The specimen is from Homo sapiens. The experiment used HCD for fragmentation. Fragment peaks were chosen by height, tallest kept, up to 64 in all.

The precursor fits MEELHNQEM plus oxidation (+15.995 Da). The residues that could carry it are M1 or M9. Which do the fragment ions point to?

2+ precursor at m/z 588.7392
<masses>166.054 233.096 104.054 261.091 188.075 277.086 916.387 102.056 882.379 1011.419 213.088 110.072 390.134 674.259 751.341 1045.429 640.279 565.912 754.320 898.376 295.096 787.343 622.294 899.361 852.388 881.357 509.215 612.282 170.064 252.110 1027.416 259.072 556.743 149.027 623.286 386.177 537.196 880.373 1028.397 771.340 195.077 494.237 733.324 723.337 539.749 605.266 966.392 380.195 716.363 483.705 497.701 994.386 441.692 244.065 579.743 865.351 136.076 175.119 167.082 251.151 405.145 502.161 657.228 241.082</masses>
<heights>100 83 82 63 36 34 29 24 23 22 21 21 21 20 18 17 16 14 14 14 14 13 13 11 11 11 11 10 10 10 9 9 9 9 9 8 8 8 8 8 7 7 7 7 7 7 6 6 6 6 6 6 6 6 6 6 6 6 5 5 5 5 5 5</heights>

Fits M9, not M1: y1 at 166.054, y5 at 674.259 and y7 at 916.387. The residue carrying it is M9: MEELHNQEM[Oxidation].

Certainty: confident, 99%
Fragment matches: y1 at 166.054, y2 at 295.096, y4 at 537.196, y5 at 674.259, y6 at 787.343, y7 at 916.387, y8 at 1045.429, b2 at 261.091, b3 at 390.134, b5 at 640.279, b6 at 754.320, b7 at 882.379, b7++ at 441.692, b8 at 1011.419, y2-H2O at 277.086, y3-H2O at 405.145, y5-NH3 at 657.228, y7-CH4SO at 852.388, y7-H2O at 898.376, y7-NH3 at 899.361, y8-H2O at 1027.416, y8-NH3 at 1028.397, b7-NH3 at 865.351, b8-NH3++ at 497.701, a2 at 233.096, a5 at 612.282, p-CH4SO++ at 556.743, LH internal at 251.151, HN internal at 252.110, ELH internal at 380.195, ELHN internal at 494.237, HNQE internal at 509.215, Imm-E at 102.056, Imm-M at 104.054, Imm-H at 110.072